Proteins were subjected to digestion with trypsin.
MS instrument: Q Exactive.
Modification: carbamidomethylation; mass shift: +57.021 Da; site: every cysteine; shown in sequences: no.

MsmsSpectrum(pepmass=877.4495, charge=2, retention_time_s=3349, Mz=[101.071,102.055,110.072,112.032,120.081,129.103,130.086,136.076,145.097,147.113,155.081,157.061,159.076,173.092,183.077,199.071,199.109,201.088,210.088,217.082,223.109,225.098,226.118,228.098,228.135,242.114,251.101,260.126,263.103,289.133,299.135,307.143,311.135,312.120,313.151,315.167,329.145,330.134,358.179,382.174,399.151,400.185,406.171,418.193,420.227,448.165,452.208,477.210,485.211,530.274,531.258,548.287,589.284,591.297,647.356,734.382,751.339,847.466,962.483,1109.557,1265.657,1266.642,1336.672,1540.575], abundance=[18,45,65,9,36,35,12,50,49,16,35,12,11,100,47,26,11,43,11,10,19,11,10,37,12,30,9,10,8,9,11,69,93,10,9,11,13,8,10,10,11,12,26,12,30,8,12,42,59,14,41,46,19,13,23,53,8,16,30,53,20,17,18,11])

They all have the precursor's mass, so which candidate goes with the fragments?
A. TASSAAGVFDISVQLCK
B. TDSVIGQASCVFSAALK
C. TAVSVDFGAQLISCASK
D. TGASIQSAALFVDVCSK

Selected: A, TASSAAGVFDISVQLCK.

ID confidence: 90%
Assigned peaks:
b2	173.09
y2	307.14
y6	734.38
y9	1109.56
a2	145.10
y4	548.29
y4-NH3	531.26
immonium F	120.08
b2-H2O	155.08
y1-H2O	129.10
b3-H2O	242.11
y3	420.23
y5	647.36
y11	1265.66
immonium Q	101.07
y7	847.47
y1	147.11
y4-H2O	530.27
b4-H2O	329.15
b5-H2O	400.19
b5	418.19
y1-NH3	130.09
int(VQ)	228.14
int(SVQ)	315.17
int(AS)	159.08
b3	260.13
y2-H2O	289.13
int(FD)	263.10